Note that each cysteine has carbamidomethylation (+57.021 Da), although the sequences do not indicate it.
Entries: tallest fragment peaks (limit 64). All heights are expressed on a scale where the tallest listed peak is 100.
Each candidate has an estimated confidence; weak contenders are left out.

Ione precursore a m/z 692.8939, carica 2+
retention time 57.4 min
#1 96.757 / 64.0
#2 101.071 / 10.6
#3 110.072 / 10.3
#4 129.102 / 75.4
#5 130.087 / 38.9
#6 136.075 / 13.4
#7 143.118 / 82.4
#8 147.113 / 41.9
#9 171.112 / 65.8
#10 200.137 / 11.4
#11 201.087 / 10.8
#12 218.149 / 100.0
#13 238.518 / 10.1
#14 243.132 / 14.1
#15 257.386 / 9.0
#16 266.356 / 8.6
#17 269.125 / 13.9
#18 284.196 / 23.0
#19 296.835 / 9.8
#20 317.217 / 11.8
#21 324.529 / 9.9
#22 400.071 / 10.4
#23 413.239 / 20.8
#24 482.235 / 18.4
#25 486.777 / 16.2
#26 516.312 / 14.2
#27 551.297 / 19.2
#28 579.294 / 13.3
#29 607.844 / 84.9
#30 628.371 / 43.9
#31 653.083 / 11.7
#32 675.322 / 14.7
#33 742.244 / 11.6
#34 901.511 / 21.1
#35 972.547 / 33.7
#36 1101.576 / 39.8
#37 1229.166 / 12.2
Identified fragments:
- y1, 147.11
- y2, 218.15
- y3, 317.22
- y5, 516.31
- y8, 901.51
- y9, 972.55
- y9^2, 486.78
- y10^2, 551.30
- y11^2, 607.84
- b2, 171.11
- b3, 284.20
- b4, 413.24
- y1-H2O, 129.10
- y1-NH3, 130.09
- y2-H2O, 200.14
- a2, 143.12
- int(EA), 201.09
- int(IE), 243.13
- Q immonium, 101.07
Proposed peptide: AVIEAEKQAQVAK [secure]
Elemental formula: C60H105N17O20
Mass error: +0.8 ppm
Share of listed intensity explained: 68%
Bond coverage: 8 of 12
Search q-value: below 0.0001
Protein match: Band 7 domain-containing protein (TRIADDRAFT_38143, B3S634)
Neutral mass: 1383.773 Da

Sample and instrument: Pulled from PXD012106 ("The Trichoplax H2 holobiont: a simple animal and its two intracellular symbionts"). Sampled organism(s): Trichoplax sp. H2. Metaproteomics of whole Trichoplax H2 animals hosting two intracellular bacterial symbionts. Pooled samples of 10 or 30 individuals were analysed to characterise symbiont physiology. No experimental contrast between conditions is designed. Conditions of this sample: material: whole animals. The digestion used trypsin. Instrument and fragmentation method: Q Exactive, HCD.